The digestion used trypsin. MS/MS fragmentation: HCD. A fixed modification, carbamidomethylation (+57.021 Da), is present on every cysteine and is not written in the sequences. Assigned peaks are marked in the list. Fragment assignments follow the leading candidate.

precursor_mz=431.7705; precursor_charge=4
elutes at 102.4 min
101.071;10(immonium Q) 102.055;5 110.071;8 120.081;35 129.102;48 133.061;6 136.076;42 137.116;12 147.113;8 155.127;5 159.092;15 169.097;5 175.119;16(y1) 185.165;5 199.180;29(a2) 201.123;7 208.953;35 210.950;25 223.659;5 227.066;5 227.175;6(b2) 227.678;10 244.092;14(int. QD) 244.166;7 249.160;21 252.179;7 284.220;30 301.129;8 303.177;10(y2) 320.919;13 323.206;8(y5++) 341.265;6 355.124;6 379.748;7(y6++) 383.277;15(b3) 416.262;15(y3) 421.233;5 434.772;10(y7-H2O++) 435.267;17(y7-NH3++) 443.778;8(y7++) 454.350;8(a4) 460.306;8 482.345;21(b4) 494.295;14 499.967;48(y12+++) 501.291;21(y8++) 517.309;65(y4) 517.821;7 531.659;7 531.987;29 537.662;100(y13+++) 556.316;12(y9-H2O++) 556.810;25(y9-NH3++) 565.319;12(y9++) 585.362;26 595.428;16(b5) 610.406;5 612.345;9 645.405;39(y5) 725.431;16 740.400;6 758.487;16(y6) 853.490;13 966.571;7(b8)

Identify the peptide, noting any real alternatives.
1. LIRVLQDQLKTLQR (99%)

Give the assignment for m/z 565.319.
Peak at m/z 565.319, assigned y9++: the last 9 residues (QDQLKTLQR), charge 2+.